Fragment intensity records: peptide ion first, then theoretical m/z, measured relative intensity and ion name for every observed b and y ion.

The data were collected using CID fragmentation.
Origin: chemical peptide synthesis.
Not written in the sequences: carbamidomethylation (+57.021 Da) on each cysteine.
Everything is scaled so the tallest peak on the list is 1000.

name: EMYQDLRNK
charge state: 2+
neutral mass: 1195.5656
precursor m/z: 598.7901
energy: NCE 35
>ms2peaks
  261.090 207 (b2+)
  261.156 207 (y2+)
  265.674 4 (y4++)
  323.188 8 (y5++)
  387.217 40 (y6++)
  417.257 184 (y3+)
  424.154 53 (b3+)
  468.716 1000 (b7++)
  468.749 1000 (y7++)
  525.737 39 (b8++)
  530.341 712 (y4+)
  534.269 653 (y8++)
  552.212 37 (b4+)
  645.368 474 (y5+)
  667.239 138 (b5+)
  773.426 366 (y6+)
  780.323 26 (b6+)
  936.424 536 (b7+)
  936.490 536 (y7+)
  1050.467 186 (b8+)
  1067.530 9 (y8+)
$$$$

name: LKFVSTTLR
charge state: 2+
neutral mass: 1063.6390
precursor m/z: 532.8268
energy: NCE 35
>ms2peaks
  175.119 7 (y1+)
  242.186 193 (b2+)
  288.181 10 (b5++)
  288.203 10 (y2+)
  289.169 1 (y5++)
  389.229 127 (b7++)
  389.251 127 (y3+)
  389.255 127 (b3+)
  412.237 1 (y7++)
  476.285 139 (y8++)
  488.323 80 (b4+)
  490.298 52 (y4+)
  575.355 14 (b5+)
  577.330 217 (y5+)
  676.399 291 (y6+)
  676.403 291 (b6+)
  777.451 5 (b7+)
  823.467 1000 (y7+)
  890.535 11 (b8+)
  951.562 3 (y8+)
$$$$

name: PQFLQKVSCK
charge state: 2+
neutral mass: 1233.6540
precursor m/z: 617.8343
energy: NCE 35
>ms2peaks
  226.119 386 (b2+)
  307.143 98 (y2+)
  311.173 12 (y5++)
  373.187 280 (b3+)
  375.202 29 (y6++)
  394.175 378 (y3+)
  431.744 7 (y7++)
  486.271 759 (b4+)
  493.244 264 (y4+)
  505.279 71 (y8++)
  569.308 146 (y9++)
  614.330 3 (b5+)
  621.339 9 (y5+)
  742.425 156 (b6+)
  749.397 596 (y6+)
  841.493 233 (b7+)
  862.482 356 (y7+)
  928.525 131 (b8+)
  1009.550 1000 (y8+)
  1088.556 96 (b9+)
  1137.609 22 (y9+)
$$$$

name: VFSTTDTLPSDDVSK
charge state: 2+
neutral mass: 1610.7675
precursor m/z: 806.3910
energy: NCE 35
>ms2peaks
  234.145 6 (y2+)
  247.144 15 (b2+)
  333.213 5 (y3+)
  334.176 13 (b3+)
  374.180 1 (y7++)
  430.722 1 (y8++)
  435.224 6 (b4+)
  448.240 19 (y4+)
  481.245 1 (y9++)
  536.271 11 (b5+)
  563.267 11 (y5+)
  589.283 5 (y11++)
  639.807 2 (y12++)
  650.299 23 (y6+)
  651.298 46 (b6+)
  683.323 60 (y13++)
  747.352 1000 (y7+)
  752.346 50 (b7+)
  756.857 22 (y14++)
  860.436 152 (y8+)
  865.430 247 (b8+)
  961.484 116 (y9+)
  962.483 25 (b9+)
  1049.515 3 (b10+)
  1076.511 149 (y10+)
  1164.542 13 (b11+)
  1177.558 88 (y11+)
  1278.606 48 (y12+)
  1279.569 16 (b12+)
  1365.638 112 (y13+)
  1378.637 30 (b13+)
  1465.669 10 (b14+)
  1512.706 1 (y14+)
$$$$

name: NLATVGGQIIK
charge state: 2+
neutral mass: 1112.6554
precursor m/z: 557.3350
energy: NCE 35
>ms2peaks
  228.134 271 (b2+)
  260.197 84 (y2+)
  299.171 270 (b3+)
  308.195 3 (y6++)
  373.281 99 (y3+)
  400.219 396 (b4+)
  408.253 23 (y8++)
  443.771 89 (y9++)
  499.287 390 (b5+)
  500.314 172 (y10++)
  501.340 90 (y4+)
  613.330 52 (b7+)
  615.382 1000 (y6+)
  714.451 569 (y7+)
  741.389 46 (b8+)
  815.499 610 (y8+)
  854.473 588 (b9+)
  886.536 719 (y9+)
  967.557 262 (b10+)
  999.620 5 (y10+)
$$$$

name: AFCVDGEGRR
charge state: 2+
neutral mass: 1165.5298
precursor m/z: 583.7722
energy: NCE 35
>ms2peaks
  175.119 62 (y1+)
  219.113 31 (b2+)
  287.656 245 (y5++)
  331.220 7 (y2+)
  345.170 8 (y6++)
  379.143 177 (b3+)
  388.242 109 (y3+)
  394.704 23 (y7++)
  474.719 55 (y8++)
  478.212 37 (b4+)
  517.284 14 (y4+)
  548.254 48 (y9++)
  574.306 1000 (y5+)
  593.239 53 (b5+)
  650.260 6 (b6+)
  689.333 23 (y6+)
  779.303 19 (b7+)
  788.401 19 (y7+)
  836.324 4 (b8+)
  948.432 3 (y8+)
  992.425 67 (b9+)
$$$$

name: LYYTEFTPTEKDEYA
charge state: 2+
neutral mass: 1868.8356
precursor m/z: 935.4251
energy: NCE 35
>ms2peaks
  277.155 16 (b2+)
  382.161 6 (y3+)
  428.190 11 (y7++)
  440.218 27 (b3+)
  497.188 12 (y4+)
  527.240 1 (y9++)
  541.266 43 (b4+)
  600.775 1 (y10++)
  625.283 125 (y5+)
  665.296 11 (y11++)
  670.308 62 (b5+)
  687.335 8 (b11++)
  715.820 7 (y12++)
  744.848 65 (b12++)
  754.325 57 (y6+)
  797.351 147 (y13++)
  809.370 605 (b13++)
  817.377 165 (b6+)
  855.373 42 (y7+)
  878.883 23 (y14++)
  890.901 1000 (b14++)
  918.424 177 (b7+)
  952.426 679 (y8+)
  1015.477 8 (b8+)
  1053.474 361 (y9+)
  1116.525 25 (b9+)
  1200.542 260 (y10+)
  1245.567 71 (b10+)
  1329.584 73 (y11+)
  1373.662 41 (b11+)
  1430.632 92 (y12+)
  1488.689 63 (b12+)
  1593.696 43 (y13+)
  1617.732 425 (b13+)
  1756.759 1 (y14+)
  1780.795 2 (b14+)
$$$$

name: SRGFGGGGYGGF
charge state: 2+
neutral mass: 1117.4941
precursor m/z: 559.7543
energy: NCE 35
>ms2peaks
  166.086 173 (y1+)
  223.108 251 (y2+)
  244.140 69 (b2+)
  280.129 283 (y3+)
  301.162 23 (b3+)
  310.151 1 (b7++)
  338.662 3 (b8++)
  420.193 46 (b9++)
  443.193 180 (y4+)
  448.230 374 (b4+)
  448.704 374 (b10++)
  477.215 471 (b11++)
  500.214 127 (y5+)
  505.252 158 (b5+)
  516.238 10 (y11++)
  557.235 1 (y6+)
  562.273 40 (b6+)
  614.257 101 (y7+)
  619.295 157 (b7+)
  671.278 271 (y8+)
  676.316 296 (b8+)
  818.347 21 (y9+)
  839.379 1000 (b9+)
  875.368 151 (y10+)
  896.401 592 (b10+)
  953.422 452 (b11+)
  1031.469 1 (y11+)
$$$$

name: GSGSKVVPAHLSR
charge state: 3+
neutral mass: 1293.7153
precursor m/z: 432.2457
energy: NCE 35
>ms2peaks
  131.579 5 (y2++)
  145.061 34 (b2+)
  175.119 108 (y1+)
  188.121 4 (y3++)
  202.082 13 (b3+)
  209.108 9 (b5++)
  256.651 761 (y4++)
  258.642 28 (b6++)
  262.151 276 (y2+)
  289.114 60 (b4+)
  292.169 45 (y5++)
  308.177 27 (b7++)
  340.696 1000 (y6++)
  356.703 128 (b8++)
  375.235 993 (y3+)
  390.230 213 (y7++)
  392.222 42 (b9++)
  417.209 217 (b5+)
  439.764 58 (y8++)
  460.751 504 (b10++)
  503.811 181 (y9++)
  512.294 503 (y4+)
  516.278 209 (b6+)
  517.293 272 (b11++)
  547.327 112 (y10++)
  560.809 43 (b12++)
  575.838 356 (y11++)
  583.331 280 (y5+)
  615.346 390 (b7+)
  619.354 27 (y12++)
  680.384 391 (y6+)
  712.399 9 (b8+)
  779.452 46 (y7+)
  783.436 404 (b9+)
  878.521 23 (y8+)
  920.495 3 (b10+)
  1033.579 1 (b11+)
$$$$